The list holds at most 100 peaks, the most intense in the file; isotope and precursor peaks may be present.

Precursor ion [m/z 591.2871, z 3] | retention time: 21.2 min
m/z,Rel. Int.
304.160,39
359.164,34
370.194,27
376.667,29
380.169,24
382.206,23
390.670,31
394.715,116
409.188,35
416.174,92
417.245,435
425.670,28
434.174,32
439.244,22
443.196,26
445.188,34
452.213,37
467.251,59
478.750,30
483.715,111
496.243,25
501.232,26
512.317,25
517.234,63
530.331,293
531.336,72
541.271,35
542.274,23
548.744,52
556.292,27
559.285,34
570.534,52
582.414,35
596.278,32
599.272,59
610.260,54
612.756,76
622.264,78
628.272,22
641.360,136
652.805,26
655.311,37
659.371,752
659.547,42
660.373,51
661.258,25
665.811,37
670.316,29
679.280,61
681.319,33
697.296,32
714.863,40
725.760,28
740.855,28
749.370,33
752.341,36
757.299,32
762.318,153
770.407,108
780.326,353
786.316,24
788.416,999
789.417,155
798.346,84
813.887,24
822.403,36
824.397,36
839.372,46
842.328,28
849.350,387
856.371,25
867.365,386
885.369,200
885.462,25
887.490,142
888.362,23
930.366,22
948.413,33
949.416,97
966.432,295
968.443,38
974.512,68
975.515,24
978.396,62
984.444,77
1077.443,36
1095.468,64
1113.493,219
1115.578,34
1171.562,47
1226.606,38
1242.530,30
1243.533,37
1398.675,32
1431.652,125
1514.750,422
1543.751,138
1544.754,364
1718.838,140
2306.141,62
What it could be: {"EQSGHTGTSVEEILER": "very strong"}
Modifications: none
Precursor mass error: +0.6 ppm
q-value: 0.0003
Neutral mass: 1770.839 Da
Peak identities:
304.160 → y2
417.245 → y3
530.331 → y4
659.371 → y5
788.416 → y6
394.715 → y6^2+
887.490 → y7
974.512 → y8
1514.750 → y14
697.296 → b7
798.346 → b8
885.369 → b9
443.196 → b9^2+
984.444 → b10
1113.493 → b11
1242.530 → b12
512.317 → y4-H2O
641.360 → y5-H2O
770.407 → y6-H2O
478.750 → y8-H2O^2+
1115.578 → y10-NH3
749.370 → y14-NH3^2+
622.264 → b6-H2O
679.280 → b7-H2O
780.326 → b8-H2O
390.670 → b8-H2O^2+
867.365 → b9-H2O
966.432 → b10-H2O
483.715 → b10-H2O^2+
1095.468 → b11-H2O
548.744 → b11-NH3^2+
612.756 → b12-H2O^2+
531.336 → y4 isotope
660.373 → y5 isotope
789.417 → y6 isotope
975.515 → y8 isotope
1243.533 → b12 isotope

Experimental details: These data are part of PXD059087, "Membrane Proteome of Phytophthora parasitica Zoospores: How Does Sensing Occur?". Material from Phytophthora nicotianae was analysed. Recorded for this sample: material: zoospore cell body membrane fraction; time: zoospore stage; medium: V8 liquid medium, then 2% water agar for 7 days, zoospores released in water; extract: membrane-enriched (Mem-PER), SDS-PAGE gel band in-gel tryptic digest. Peptides were generated by digestion with trypsin. Spectrometer: timsTOF Pro.